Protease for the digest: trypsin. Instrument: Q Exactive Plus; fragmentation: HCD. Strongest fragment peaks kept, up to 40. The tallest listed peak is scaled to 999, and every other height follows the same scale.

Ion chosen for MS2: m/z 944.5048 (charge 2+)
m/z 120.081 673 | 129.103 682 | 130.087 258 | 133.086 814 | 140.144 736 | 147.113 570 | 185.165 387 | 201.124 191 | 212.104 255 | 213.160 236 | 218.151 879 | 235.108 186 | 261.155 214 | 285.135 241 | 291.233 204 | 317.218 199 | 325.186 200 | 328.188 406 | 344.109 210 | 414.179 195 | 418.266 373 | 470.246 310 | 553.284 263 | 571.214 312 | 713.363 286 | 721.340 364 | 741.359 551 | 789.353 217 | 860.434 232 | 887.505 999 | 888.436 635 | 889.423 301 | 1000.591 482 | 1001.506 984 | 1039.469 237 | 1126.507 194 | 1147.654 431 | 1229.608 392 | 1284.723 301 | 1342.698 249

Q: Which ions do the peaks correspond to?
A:
147.113	y1
218.151	y2
317.218	y3
418.266	y4
887.505	y8
1000.591	y9
1147.654	y10
1284.723	y11
213.160	b2
328.188	b3
741.359	b6
888.436	b7
1001.506	b8
1229.608	b10
1342.698	b11
129.103	y1-H2O
130.087	y1-NH3
201.124	y2-NH3
185.165	a2
713.363	a6
860.434	a7
285.135	internal HF
414.179	internal FEH
470.246	internal PMLQ
120.081	imm F

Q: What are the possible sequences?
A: VLDFEHFLPMLQTVAK (0.99)